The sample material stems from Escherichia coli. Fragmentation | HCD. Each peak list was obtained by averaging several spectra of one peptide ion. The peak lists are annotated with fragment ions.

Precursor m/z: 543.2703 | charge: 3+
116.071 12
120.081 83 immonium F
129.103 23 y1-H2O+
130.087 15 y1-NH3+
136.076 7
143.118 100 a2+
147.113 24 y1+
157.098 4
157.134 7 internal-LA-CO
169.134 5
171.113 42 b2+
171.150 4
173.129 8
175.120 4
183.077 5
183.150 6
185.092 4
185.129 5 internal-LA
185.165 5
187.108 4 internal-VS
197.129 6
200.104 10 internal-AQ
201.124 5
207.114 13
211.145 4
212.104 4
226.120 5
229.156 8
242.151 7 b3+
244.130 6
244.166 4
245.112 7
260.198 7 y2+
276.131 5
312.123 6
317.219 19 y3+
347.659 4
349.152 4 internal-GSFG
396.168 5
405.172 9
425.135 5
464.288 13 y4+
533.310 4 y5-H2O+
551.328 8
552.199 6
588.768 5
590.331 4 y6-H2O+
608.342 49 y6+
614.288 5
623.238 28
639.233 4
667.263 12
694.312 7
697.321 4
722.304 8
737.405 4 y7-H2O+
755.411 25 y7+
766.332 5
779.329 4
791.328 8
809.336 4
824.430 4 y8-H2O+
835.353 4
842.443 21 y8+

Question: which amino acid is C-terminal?
Lysine, K.

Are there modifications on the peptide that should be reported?
Yes. On the peptide: carboxylation on D7.

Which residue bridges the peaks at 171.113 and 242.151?
Between the peaks lies a gap of 71.038, matching alanine (A), for which the residue mass is 71.037.

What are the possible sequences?
GLAQGTD[+43.9898]VSFGSFGLK
Chance of being right: 0.99
Next best: none

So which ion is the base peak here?
m/z 143.118 represents a2+, namely the first 2 residues (GL), charge 1+, minus CO.

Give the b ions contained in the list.
b2 and b3.

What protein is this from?
Large ribosomal subunit protein uL16 (rplP, P0ADY7), residues 19 to 34.